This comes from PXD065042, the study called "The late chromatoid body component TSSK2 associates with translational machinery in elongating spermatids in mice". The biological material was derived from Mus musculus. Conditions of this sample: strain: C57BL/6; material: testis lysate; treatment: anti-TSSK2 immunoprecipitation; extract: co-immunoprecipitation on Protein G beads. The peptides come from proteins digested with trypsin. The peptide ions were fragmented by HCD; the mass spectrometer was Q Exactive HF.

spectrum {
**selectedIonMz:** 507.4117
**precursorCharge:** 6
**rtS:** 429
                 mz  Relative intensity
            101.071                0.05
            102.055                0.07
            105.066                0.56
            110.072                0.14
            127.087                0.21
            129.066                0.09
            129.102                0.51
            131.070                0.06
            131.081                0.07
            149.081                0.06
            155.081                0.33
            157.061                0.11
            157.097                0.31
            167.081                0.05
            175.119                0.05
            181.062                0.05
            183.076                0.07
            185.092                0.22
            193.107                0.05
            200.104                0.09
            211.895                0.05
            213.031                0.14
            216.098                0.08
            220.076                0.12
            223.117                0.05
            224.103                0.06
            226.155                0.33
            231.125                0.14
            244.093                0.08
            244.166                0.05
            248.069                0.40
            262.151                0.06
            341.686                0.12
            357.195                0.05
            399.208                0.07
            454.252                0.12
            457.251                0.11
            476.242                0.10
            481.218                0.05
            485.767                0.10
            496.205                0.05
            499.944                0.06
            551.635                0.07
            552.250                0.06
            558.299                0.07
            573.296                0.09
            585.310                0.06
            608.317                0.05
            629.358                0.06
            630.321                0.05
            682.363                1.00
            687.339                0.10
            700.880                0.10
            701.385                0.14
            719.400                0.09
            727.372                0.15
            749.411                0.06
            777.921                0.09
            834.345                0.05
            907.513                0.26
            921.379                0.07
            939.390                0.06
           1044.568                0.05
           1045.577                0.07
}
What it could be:
* SC[Carbamidomethyl]SQAGHAGSSSSPSPGPPMKHPKPSVHSR	good
Mods: carbamidomethylation on C2; Theoretical neutral mass: 3038.4199 Da; Precursor mass error: +2.2 ppm; Backbone bonds with an ion: 11 of 29; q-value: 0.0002
What each peak is:
| m/z | ion |
|---|---|
| 682.363 | y6 |
| 248.069 | b2 |
| 907.513 | y8 |
| 701.385 | y12 2+ isotope |
| 110.072 | imm(H) |
| 220.076 | a2 |
| 454.252 | y8 2+ |
| 341.686 | y6 2+ |
| 700.880 | y12 2+ |
| 777.921 | y14 2+ |
| 719.400 | int PMKHPK |
| 216.098 | int AGS |
| 399.208 | y3 |
| 499.944 | y13 3+ |
| 585.310 | y5 |
| 262.151 | y2 |
| 749.411 | y13 2+ |
| 357.195 | int PMK |
| 175.119 | y1 |
| 101.071 | imm(Q) |
| 1044.568 | y9 |